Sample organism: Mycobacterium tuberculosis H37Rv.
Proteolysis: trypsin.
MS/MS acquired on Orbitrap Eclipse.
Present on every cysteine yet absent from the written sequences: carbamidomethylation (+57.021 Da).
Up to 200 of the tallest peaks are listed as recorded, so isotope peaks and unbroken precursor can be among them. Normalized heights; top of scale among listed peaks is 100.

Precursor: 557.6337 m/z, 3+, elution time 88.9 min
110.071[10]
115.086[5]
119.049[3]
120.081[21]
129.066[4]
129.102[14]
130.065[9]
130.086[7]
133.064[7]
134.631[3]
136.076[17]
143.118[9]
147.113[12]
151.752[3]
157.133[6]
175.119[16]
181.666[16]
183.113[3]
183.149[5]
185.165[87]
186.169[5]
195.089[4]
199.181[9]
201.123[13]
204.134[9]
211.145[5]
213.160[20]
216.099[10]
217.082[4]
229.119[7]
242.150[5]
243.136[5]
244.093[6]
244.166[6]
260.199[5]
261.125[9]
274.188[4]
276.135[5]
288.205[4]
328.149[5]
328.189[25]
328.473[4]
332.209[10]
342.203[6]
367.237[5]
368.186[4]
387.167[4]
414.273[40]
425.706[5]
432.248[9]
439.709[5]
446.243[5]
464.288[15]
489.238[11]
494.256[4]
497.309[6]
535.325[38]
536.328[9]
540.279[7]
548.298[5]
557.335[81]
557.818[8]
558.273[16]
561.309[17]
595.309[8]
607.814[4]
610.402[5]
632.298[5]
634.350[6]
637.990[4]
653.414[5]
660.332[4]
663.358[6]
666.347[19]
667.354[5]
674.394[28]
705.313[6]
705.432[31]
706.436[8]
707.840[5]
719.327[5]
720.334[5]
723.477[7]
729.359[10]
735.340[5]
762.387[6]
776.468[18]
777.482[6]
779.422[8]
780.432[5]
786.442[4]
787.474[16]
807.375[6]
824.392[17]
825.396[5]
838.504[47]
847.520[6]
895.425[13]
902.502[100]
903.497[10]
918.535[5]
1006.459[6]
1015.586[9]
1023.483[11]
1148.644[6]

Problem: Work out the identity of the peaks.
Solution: 147.11 = y1, 260.20 = y2, 204.13 = y3²⁺, 464.29 = y4, 535.33 = y5, 705.43 = y7, 776.47 = y8, 847.52 = y9, 918.54 = y10, 1148.64 = y12, 216.10 = b2, 824.39 = b8, 895.43 = b9, 1023.48 = b11, 129.10 = y1-H2O, 130.09 = y1-NH3, 634.35 = y13-H2O²⁺, 663.36 = y14-NH3²⁺, 368.19 = b4-H2O, 735.34 = b7-H2O, 807.38 = b8-NH3, 439.71 = b9-NH3²⁺, 1006.46 = b11-NH3, 595.31 = b13-H2O²⁺, 242.15 = int AGI, 276.14 = int AGF, 110.07 = imm H, 120.08 = imm F, 536.33 = y5 iso1, 706.44 = y7 iso1, 825.40 = b8 iso1

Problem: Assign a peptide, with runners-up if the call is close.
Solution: TNLGHTEAAAGIAGFIK
Assignment confidence: 99%
Likely co-fragmented peptide: VIDLIM[+15.9949]PIGK, 2+, precursor 557.83. Ions: 213.16 = b2, 328.19 = b3, 414.27 = y4, 561.31 = y5, 674.39 = y6, 787.47 = y7, 902.50 = y8, 1015.59 = y9